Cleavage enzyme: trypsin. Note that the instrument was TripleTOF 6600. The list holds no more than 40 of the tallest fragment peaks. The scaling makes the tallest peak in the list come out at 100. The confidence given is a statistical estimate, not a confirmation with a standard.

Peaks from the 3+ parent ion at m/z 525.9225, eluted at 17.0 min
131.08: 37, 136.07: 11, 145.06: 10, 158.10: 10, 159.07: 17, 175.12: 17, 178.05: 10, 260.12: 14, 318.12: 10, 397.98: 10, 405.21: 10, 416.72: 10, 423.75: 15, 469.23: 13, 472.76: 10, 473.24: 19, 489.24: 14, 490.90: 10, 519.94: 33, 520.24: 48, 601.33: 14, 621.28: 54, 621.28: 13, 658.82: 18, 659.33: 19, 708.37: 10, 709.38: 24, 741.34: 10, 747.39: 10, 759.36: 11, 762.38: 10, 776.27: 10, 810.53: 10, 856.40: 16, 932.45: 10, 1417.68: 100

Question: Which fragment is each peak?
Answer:
175.12	y_1
520.24	y_4
621.28	y_5
932.45	y_8
601.33	y_10^2
658.82	y_11^2
1417.68	y_12
159.07	b_2
260.12	b_3
759.36	b_7
856.40	b_8
158.10	y_1-17
318.12	y_2-17
741.34	b_7-18
469.23	b_9-18^2
131.08	a_2

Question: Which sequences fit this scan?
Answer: SATDLRDPVTGQC(+57.02)R - 0.99

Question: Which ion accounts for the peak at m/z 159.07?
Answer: The signal at m/z 159.07 corresponds to b_2, namely the first 2 residues (SA), charge 1+.

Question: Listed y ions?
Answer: y1, y4, y5, y8, y10, y11 and y12.

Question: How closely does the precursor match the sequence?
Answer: m/z (calc) = 525.9230; error = -0.9 ppm.